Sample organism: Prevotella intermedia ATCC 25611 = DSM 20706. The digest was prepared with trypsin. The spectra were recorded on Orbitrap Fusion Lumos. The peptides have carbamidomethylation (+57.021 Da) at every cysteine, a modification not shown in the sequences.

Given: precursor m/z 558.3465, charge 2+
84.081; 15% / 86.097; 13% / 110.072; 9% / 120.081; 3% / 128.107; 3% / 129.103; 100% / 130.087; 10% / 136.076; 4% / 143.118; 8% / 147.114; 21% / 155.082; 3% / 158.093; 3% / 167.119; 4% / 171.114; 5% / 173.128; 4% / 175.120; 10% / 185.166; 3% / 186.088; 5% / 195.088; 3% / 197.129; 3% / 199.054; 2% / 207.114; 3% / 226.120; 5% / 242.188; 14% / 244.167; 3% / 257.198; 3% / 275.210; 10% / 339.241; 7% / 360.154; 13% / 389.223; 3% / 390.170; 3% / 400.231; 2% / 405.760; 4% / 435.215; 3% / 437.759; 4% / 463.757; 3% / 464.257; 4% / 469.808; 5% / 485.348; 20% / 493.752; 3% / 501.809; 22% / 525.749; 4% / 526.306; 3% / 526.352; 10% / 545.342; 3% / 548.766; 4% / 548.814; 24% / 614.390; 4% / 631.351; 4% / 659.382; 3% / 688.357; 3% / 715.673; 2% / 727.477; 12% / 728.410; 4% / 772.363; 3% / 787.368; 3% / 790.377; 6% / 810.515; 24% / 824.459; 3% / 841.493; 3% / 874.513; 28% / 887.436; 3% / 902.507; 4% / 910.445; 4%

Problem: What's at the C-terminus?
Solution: Lysine (K)

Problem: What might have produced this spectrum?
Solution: IKM(ox)IEPIKK
Est. probability: 99%

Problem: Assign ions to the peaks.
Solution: 84.081 immonium K-NH3, 86.097 immonium L/I, 129.103 y1-H2O, 130.087 y1-NH3, 147.114 y1, 242.188 b2, 257.198 y2-H2O, 275.210 y2, 339.241 internal-PIK, 389.223 b3, 390.170 internal-M(ox)IE, 405.760 y7-CH4SO^2, 437.759 y7^2, 469.808 y8-CH4SO^2, 485.348 y4, 501.809 y8^2, 526.352 precursor-CH4SO^2, 614.390 y5, 631.351 b5, 727.477 y6, 728.410 b6, 810.515 y7-CH4SO, 824.459 b7-NH3, 841.493 b7, 874.513 y7

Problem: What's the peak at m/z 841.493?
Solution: The peak at m/z 841.493 comes from b7, that is, the first 7 residues (IKMIEPI), charge 1+.

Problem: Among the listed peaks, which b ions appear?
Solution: b2, b3, b5, b6 and b7.